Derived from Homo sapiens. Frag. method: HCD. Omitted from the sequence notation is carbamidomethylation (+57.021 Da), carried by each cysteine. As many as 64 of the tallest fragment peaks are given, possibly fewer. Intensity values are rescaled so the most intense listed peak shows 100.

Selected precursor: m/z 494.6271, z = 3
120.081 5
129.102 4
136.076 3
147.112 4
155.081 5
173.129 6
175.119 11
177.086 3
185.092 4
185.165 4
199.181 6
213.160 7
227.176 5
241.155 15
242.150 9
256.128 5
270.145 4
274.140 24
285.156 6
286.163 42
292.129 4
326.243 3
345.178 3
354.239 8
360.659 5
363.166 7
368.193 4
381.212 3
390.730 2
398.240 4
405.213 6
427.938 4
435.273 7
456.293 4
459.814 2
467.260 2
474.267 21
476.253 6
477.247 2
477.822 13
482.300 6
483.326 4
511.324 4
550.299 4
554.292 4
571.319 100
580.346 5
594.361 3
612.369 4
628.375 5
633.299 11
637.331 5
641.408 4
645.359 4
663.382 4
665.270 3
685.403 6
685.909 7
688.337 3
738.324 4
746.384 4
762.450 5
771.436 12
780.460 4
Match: ILNGLTVSIPGLER (prob. 99%)
Modifications: none; Monoisotopic mass: 1480.8613 Da; Measured neutral mass: 1480.859 Da; Order not shown by the fragments: N3-G4, S8-I9, G11-E13
Explained peaks:
155.081	internal-PG
175.119	y1
199.181	a2
227.176	b2
285.156	internal-LNG
286.163	y5^2
381.212	b4-NH3
398.240	b4
474.267	y4
483.326	a5
511.324	b5
554.292	y5-NH3
571.319	y5
594.361	b6-H2O
612.369	b6
771.436	y7
780.460	b8-H2O